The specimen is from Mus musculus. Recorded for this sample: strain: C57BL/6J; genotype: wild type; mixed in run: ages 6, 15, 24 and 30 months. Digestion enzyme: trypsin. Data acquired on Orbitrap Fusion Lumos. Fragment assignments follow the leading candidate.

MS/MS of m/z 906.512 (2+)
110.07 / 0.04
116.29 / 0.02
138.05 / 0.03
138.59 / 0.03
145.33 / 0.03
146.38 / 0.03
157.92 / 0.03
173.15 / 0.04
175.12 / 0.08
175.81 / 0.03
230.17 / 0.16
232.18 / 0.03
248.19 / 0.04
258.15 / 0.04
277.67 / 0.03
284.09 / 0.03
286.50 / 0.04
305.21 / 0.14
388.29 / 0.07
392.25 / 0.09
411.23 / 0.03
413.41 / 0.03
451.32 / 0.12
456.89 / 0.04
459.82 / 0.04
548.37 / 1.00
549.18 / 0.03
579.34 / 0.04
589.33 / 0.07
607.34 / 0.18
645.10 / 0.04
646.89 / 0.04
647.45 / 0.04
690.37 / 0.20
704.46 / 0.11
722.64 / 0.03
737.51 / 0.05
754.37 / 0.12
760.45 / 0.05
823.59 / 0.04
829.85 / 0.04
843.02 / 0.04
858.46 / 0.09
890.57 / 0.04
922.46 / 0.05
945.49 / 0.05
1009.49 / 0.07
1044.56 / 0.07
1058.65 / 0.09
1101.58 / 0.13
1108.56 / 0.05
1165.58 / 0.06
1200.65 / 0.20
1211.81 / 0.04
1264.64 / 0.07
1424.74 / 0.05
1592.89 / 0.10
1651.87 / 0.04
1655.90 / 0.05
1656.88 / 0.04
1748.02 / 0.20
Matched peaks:
305.21 → tag ion
392.25 → b1+
451.32 → y1+
548.37 → y2+
579.34 → a3+
589.33 → b3-H2O+
607.34 → b3+
647.45 → y3+
690.37 → b4-CH4SO+
704.46 → y4+
754.37 → b4+
858.46 → b6-CH4SO+
890.57 → y6+
922.46 → b6+
945.49 → b7-CH4SO+
1009.49 → b7+
1044.56 → b8-CH4SO+
1058.65 → y8+
1101.58 → b9-CH4SO+
1108.56 → b8+
1165.58 → b9+
1200.65 → b10-CH4SO+
1264.64 → b10+
Top hit: [+304.2071]-SSQM[+15.9949]PASVGVPK[+304.2071] [0.99]
PTMs: a TMTpro tag on the N-terminus, oxidation on M4 and a TMTpro tag on K12
Elemental formula: C66[13C]14H136N16[15N]4O24S
Backbone bonds with an ion: 9 of 11
From protein: PDZ domain-containing protein 2 (Pdzd2, E9Q1M1)
Protein positions: 2139-2150
Organism: Mus musculus
Residues whose order the peaks leave open: S2-Q3, P5-A6